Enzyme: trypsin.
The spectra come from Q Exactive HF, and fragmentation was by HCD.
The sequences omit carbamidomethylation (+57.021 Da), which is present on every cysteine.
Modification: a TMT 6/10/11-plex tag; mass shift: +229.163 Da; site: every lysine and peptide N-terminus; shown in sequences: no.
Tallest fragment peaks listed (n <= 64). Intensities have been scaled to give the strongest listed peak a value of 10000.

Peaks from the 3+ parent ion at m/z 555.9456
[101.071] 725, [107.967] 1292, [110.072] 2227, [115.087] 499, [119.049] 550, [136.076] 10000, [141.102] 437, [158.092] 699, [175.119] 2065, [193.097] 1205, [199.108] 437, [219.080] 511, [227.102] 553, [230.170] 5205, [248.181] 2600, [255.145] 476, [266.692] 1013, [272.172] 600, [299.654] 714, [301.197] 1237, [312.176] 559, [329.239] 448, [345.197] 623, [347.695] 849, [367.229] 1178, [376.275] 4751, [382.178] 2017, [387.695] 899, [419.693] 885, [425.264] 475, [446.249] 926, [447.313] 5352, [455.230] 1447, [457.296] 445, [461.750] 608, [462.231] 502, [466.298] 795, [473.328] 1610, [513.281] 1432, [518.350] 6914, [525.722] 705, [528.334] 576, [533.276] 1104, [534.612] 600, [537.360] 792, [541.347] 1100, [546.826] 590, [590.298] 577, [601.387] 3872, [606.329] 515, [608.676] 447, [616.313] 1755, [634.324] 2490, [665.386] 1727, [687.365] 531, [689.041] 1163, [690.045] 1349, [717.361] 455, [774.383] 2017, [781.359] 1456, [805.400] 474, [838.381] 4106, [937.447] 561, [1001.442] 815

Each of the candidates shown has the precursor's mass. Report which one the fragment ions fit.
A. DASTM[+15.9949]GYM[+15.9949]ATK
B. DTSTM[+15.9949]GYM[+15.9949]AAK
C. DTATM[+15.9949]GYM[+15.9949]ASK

Answer: B (DTSTM[+15.9949]GYM[+15.9949]AAK). Matched b and y ions per candidate: 2 for A, 11 for B and 3 for C.

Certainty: firm
Explained peaks: 136.076 (Y immonium) | 219.080 (int M[+15.9949]A) | 230.170 (intact tag) | 345.197 (b1) | 376.275 (y1) | 446.249 (b2) | 447.313 (y2) | 518.350 (y3) | 533.276 (b3) | 534.612 (precursor-64^3) | 601.387 (y4-64) | 606.329 (a4) | 616.313 (b4-18) | 634.324 (b4) | 665.386 (y4) | 717.361 (b5-64) | 774.383 (b6-64) | 781.359 (b5) | 838.381 (b6) | 937.447 (b7-64) | 1001.442 (b7)